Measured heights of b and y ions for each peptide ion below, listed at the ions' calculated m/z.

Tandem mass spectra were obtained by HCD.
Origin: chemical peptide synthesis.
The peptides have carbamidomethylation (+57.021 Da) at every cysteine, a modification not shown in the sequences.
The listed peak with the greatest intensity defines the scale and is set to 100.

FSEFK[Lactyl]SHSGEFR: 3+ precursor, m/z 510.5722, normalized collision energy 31
175.119 (46) = y1
226.119 (50) = y3++
235.108 (41) = b2
322.187 (63) = y2
356.171 (1) = b5++
364.150 (2) = b3
366.675 (12) = y6++
399.687 (1) = b6++
410.191 (16) = y7++
451.230 (5) = y3
468.217 (4) = b7++
508.251 (28) = y4
540.243 (2) = b9++
583.783 (64) = y9++
595.283 (48) = y5
648.304 (50) = y10++
678.299 (1) = b11++
691.820 (100) = y11++
732.342 (43) = y6
819.374 (83) = y7
1019.490 (21) = y8
1022.458 (1) = b8
1166.559 (14) = y9
1208.522 (1) = b10

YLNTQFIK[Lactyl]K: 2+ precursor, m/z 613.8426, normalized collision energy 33
147.113 (28) = y1
277.155 (40) = b2
347.229 (100) = y2
368.224 (3) = y5++
391.198 (10) = b3
418.747 (2) = y6++
460.313 (29) = y3
607.381 (45) = y4
620.304 (2) = b5
735.440 (18) = y5
836.488 (41) = y6
950.531 (100) = y7
1063.615 (21) = y8

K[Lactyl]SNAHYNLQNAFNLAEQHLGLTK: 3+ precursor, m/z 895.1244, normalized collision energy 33
147.113 (41) = y1
248.160 (28) = y2
288.155 (22) = b2
402.198 (11) = b3
418.266 (45) = y4
444.204 (39) = b7++
473.235 (9) = b4
500.746 (24) = b8++
531.350 (28) = y5
564.775 (40) = b9++
610.294 (31) = b5
621.797 (42) = b10++
657.315 (81) = b11++
668.409 (36) = y6
773.358 (28) = b6
796.468 (18) = y7
887.401 (53) = b7
925.510 (52) = y8
944.453 (8) = b16++
996.547 (100) = y9
1000.485 (75) = b8
1109.631 (40) = y10
1128.543 (54) = b9
1223.674 (65) = y11
1242.586 (25) = b10
1313.623 (25) = b11
1370.743 (36) = y12
1441.780 (11) = y13
1555.823 (9) = y14

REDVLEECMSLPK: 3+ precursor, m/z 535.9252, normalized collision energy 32
147.113 (20) = y1
201.093 (1) = b3++
244.166 (85) = y2
286.151 (6) = b2
307.169 (1) = b5++
357.250 (12) = y3
368.180 (2) = y6++
371.690 (1) = b6++
401.178 (54) = b3
432.701 (1) = y7++
436.211 (3) = b7++
444.282 (14) = y4
497.223 (1) = y8++
500.246 (100) = b4
516.227 (3) = b8++
575.322 (23) = y5
613.330 (65) = b5
681.805 (1) = b11++
725.334 (1) = y12++
735.353 (25) = y6
742.373 (35) = b6
864.395 (19) = y7
871.416 (12) = b7
993.438 (13) = y8
1031.446 (4) = b8
1249.519 (1) = b10
1362.603 (1) = b11

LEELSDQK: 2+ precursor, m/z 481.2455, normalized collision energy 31
147.113 (56) = y1
239.119 (4) = y4++
243.134 (81) = b2
275.171 (40) = y2
295.661 (2) = y5++
360.182 (3) = y6++
372.177 (25) = b3
390.198 (20) = y3
477.230 (49) = y4
485.261 (3) = b4
590.314 (41) = y5
719.357 (100) = y6
815.378 (5) = b7
848.400 (61) = y7

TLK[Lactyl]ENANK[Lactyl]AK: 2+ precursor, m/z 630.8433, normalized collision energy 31
147.113 (25) = y1
215.139 (44) = b2
218.150 (28) = y2
302.177 (17) = y5++
415.255 (37) = b3
418.266 (22) = y3
422.214 (1) = b7++
522.272 (1) = b8++
523.777 (51) = y8++
532.309 (20) = y4
544.298 (6) = b4
580.320 (10) = y9++
603.346 (34) = y5
658.341 (2) = b5
717.389 (84) = y6
729.378 (3) = b6
843.421 (1) = b7
846.432 (100) = y7
1043.537 (2) = b8
1046.548 (100) = y8
1114.574 (1) = b9
1159.632 (3) = y9

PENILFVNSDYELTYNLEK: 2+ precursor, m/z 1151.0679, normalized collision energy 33
147.113 (49) = y1
227.103 (48) = b2
341.146 (100) = b3
389.239 (20) = y3
454.230 (73) = b4
567.314 (26) = b5
714.382 (23) = b6

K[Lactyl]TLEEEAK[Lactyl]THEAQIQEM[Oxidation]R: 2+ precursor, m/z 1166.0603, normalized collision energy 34
175.119 (46) = y1
302.171 (100) = b2
322.154 (24) = y2
415.255 (52) = b3
544.298 (29) = b4
579.255 (43) = y4
673.340 (24) = b5
692.340 (32) = y5
802.383 (24) = b6
873.420 (28) = b7
891.435 (51) = y7
1020.478 (35) = y8
1157.537 (90) = y9
1258.584 (62) = y10
1511.722 (27) = b12
1529.738 (35) = y12

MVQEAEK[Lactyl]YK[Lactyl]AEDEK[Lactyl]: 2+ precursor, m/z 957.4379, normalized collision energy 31
231.116 (68) = b2
348.177 (43) = y2
359.175 (100) = b3
463.203 (26) = y3
488.217 (35) = b4
559.254 (24) = b5
592.246 (58) = y4
613.793 (5) = y8++
663.283 (78) = y5
688.297 (23) = b6
726.340 (9) = b11++
778.354 (2) = y11++
863.399 (56) = y6
888.413 (2) = b7
1026.463 (99) = y7
1051.476 (2) = b8
1226.579 (45) = y8
1251.593 (3) = b9
1355.621 (31) = y9
1426.658 (22) = y10
1451.672 (5) = b11
1555.701 (10) = y11
1683.760 (2) = y12

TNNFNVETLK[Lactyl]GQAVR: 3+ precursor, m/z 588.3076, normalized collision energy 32
175.119 (27) = y1
216.098 (12) = b2
274.187 (6) = y2
330.141 (11) = b3
345.224 (15) = y3
365.714 (11) = y6++
422.256 (2) = y7++
472.780 (1) = y8++
473.283 (8) = y4
477.209 (4) = b4
530.305 (100) = y5
537.301 (1) = y9++
591.252 (11) = b5
643.857 (1) = y11++
690.321 (12) = b6
730.421 (53) = y6
819.363 (5) = b7
843.505 (15) = y7
920.411 (4) = b8
944.552 (23) = y8
1033.495 (2) = b9
1073.595 (4) = y9
1172.663 (1) = y10
1286.706 (1) = y11

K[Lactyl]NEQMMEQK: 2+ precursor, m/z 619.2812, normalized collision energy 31
147.113 (91) = y1
268.131 (4) = y4++
275.171 (67) = y2
315.166 (100) = b2
352.158 (2) = b5++
397.680 (2) = y6++
404.214 (36) = y3
417.678 (1) = b6++
444.209 (53) = b3
535.254 (62) = y4
572.267 (37) = b4
666.295 (75) = y5
703.308 (17) = b5
794.354 (34) = y6
834.348 (5) = b6
923.396 (80) = y7
963.391 (4) = b7
1037.439 (70) = y8
1091.450 (1) = b8

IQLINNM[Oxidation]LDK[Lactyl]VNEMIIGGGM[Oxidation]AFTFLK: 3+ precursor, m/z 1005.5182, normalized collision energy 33
147.113 (22) = y1
242.150 (100) = b2
260.197 (14) = y2
355.234 (87) = b3
407.265 (18) = y3
468.318 (17) = b4
508.313 (39) = y4
579.305 (9) = y11++
582.361 (9) = b5
636.337 (15) = b10++
655.381 (18) = y5
726.419 (17) = y6
807.414 (47) = b13++
843.439 (15) = b7
930.475 (9) = y8
956.523 (10) = b8
987.497 (34) = y9
1044.518 (98) = y10
1071.550 (24) = b9
1157.602 (83) = y11
1270.686 (18) = y12
1271.666 (35) = b10
1370.735 (15) = b11
1401.727 (9) = y13
1613.820 (8) = b13

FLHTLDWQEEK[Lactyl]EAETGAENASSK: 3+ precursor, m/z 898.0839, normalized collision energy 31
147.113 (95) = y1
234.145 (18) = y2
321.177 (41) = y3
398.219 (34) = b3
457.232 (4) = b7++
499.266 (3) = b4
506.257 (52) = y5
585.783 (17) = b9++
612.350 (19) = b5
635.299 (43) = y6
697.326 (6) = y13++
706.337 (43) = y7
727.377 (60) = b6
750.362 (5) = b11++
763.358 (79) = y8
826.368 (8) = y15++
864.406 (100) = y9
913.457 (27) = b7
993.448 (62) = y10
1029.476 (17) = b17++
1041.515 (34) = b8
1064.485 (38) = y11
1170.558 (22) = b9
1193.528 (44) = y12
1299.600 (23) = b10
1828.839 (3) = b14

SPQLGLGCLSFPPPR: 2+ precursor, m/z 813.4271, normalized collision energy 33
175.119 (44) = y1
185.092 (17) = b2
272.172 (6) = y2
313.151 (31) = b3
369.224 (18) = y3
426.235 (11) = b4
466.277 (74) = y4
483.256 (14) = b5
596.340 (5) = b6
613.346 (10) = y5
700.378 (21) = y6
769.911 (8) = y14++
813.462 (52) = y7
973.492 (13) = y8
1030.514 (80) = y9
1143.598 (28) = y10
1200.619 (100) = y11
1313.703 (38) = y12
1441.762 (11) = y13